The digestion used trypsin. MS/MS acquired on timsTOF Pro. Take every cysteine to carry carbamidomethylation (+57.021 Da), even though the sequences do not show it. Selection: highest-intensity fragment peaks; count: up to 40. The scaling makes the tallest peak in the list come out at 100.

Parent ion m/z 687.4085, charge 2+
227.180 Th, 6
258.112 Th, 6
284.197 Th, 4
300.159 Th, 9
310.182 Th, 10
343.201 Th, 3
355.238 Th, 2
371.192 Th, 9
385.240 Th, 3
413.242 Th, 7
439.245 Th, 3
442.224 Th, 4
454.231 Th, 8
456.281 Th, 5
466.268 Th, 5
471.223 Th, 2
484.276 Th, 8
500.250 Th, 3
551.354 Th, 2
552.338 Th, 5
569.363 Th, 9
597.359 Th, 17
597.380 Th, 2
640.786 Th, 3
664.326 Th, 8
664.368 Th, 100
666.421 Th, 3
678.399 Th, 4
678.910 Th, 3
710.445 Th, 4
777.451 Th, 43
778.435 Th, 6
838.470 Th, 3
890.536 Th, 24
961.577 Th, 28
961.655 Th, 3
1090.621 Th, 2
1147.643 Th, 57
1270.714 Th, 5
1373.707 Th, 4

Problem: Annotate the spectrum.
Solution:
227.18 → b2
284.20 → b3
310.18 → y2
371.19 → int IGEA
413.24 → b4
454.23 → y4
456.28 → a5
466.27 → b5-H2O
484.28 → b5
569.36 → a6
597.36 → b6
664.37 → y6
678.40 → precursor-H2O(2+)
710.45 → b7
777.45 → y7
890.54 → y8
961.58 → y9
1090.62 → y10
1147.64 → y11

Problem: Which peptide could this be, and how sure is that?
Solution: LIGEALLPIGSYK
Chance of being right: 99%
Other contenders: none close

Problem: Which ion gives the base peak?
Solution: m/z 664.368 is y6: the last 6 residues (PIGSYK), charge 1+.

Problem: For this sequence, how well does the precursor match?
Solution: A theoretical m/z of 687.4056 puts the error at +4.3 ppm.